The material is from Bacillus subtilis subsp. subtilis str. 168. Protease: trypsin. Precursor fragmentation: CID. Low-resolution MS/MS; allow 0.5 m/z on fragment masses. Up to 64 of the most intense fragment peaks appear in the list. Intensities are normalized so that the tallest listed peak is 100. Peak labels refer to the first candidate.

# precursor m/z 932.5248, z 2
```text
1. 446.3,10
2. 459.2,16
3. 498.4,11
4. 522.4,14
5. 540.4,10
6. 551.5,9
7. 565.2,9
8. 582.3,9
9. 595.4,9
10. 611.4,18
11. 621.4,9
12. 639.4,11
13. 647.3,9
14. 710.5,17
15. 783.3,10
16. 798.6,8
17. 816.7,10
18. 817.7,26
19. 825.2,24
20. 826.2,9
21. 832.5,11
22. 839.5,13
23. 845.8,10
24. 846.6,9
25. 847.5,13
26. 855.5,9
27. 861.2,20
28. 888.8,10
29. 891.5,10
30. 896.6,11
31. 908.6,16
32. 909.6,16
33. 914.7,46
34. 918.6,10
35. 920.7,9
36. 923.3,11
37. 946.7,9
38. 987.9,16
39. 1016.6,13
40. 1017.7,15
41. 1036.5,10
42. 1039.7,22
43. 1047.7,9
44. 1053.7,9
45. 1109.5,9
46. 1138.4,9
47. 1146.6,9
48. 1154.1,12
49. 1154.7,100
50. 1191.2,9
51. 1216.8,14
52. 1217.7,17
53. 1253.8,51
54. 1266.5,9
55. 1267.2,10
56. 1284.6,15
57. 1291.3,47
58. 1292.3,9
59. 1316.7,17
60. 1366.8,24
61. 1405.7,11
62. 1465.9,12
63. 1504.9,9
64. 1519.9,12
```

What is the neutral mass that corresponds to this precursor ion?
The calculation (m/z − 1.00728) × 2 returns 1863.035 Da.

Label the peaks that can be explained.
459.2 is y_4 | 498.4 is b_5 | 611.4 is b_6 | 710.5 is b_7 | 783.3 is y_14++ | 908.6 is y_8-H2O | 1017.7 is b_10-H2O | 1039.7 is y_9 | 1154.7 is y_10 | 1253.8 is y_11 | 1366.8 is y_12 | 1405.7 is b_13 | 1465.9 is y_13 | 1519.9 is b_14

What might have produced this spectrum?
#1 LADVVLVDIPQLENPTK (secure, 99%)